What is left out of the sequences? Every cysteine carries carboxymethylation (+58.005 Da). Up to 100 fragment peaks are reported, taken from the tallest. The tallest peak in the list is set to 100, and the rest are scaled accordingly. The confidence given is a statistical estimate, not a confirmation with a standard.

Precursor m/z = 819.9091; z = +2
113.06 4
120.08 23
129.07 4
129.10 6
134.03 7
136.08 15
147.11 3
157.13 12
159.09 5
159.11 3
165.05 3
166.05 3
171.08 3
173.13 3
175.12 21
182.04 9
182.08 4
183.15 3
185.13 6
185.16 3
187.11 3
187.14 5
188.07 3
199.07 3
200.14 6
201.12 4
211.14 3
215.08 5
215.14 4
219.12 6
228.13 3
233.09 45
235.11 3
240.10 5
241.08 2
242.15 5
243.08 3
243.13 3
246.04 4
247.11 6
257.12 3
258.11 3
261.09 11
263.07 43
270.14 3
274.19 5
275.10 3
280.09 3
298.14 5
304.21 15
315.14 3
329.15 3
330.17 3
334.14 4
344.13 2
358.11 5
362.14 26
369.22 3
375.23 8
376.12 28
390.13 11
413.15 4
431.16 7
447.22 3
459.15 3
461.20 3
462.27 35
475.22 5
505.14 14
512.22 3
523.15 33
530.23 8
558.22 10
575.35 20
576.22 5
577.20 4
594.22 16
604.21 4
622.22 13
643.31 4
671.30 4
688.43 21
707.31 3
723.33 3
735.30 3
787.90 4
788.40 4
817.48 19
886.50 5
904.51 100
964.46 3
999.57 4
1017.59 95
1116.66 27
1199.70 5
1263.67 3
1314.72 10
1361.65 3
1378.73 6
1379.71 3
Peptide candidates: {"CVDM[Oxidation]VISELISTVR": "very strong, 99%"}
Mods: oxidation on M4
Elemental formula: C68H119N17O25S2
Theoretical neutral mass: 1637.8004 Da
Explained intensity: 72%
Backbone bonds with an ion: 12 of 13
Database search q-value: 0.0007
Stretches of unproven order: C1-V2
Assignments: 175.12 -> y_1 | 274.19 -> y_2 | 375.23 -> y_3 | 462.27 -> y_4 | 575.35 -> y_5 | 688.43 -> y_6 | 817.48 -> y_7 | 904.51 -> y_8 | 1017.59 -> y_9 | 1116.66 -> y_10 | 1378.73 -> y_12 | 261.09 -> b_2 | 376.12 -> b_3 | 523.15 -> b_4 | 622.22 -> b_5 | 735.30 -> b_6 | 886.50 -> y_8-H2O | 999.57 -> y_9-H2O | 1199.70 -> y_11-CH4SO | 1314.72 -> y_12-CH4SO | 243.08 -> b_2-H2O | 358.11 -> b_3-H2O | 459.15 -> b_4-CH4SO | 505.14 -> b_4-H2O | 558.22 -> b_5-CH4SO | 604.21 -> b_5-H2O | 671.30 -> b_6-CH4SO | 134.03 -> a_1 | 233.09 -> a_2 | 594.22 -> a_5 | 707.31 -> a_6 | 787.90 -> prec-CH4SO++ | 173.13 -> internal-IS-CO | 201.12 -> internal-IS | 215.14 -> internal-EL-CO | 219.12 -> internal-M[Oxidation]V-CO | 243.13 -> internal-EL | 247.11 -> internal-M[Oxidation]V | 263.07 -> internal-DM[Oxidation] | 330.17 -> internal-ISE | 362.14 -> internal-VDM[Oxidation] | 447.22 -> internal-M[Oxidation]VIS | 461.20 -> internal-VDM[Oxidation]V | 475.22 -> internal-DM[Oxidation]VI | 788.40 -> prec-CH4SO++ iso1

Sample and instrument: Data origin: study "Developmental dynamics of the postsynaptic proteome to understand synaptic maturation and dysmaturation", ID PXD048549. Species in the dataset: Callithrix jacchus and Mus musculus. Sample conditions: health: normal; time: adult; extract: postsynaptic density fraction. Proteolytic enzyme: trypsin. Setup: Q Exactive HF-X, HCD.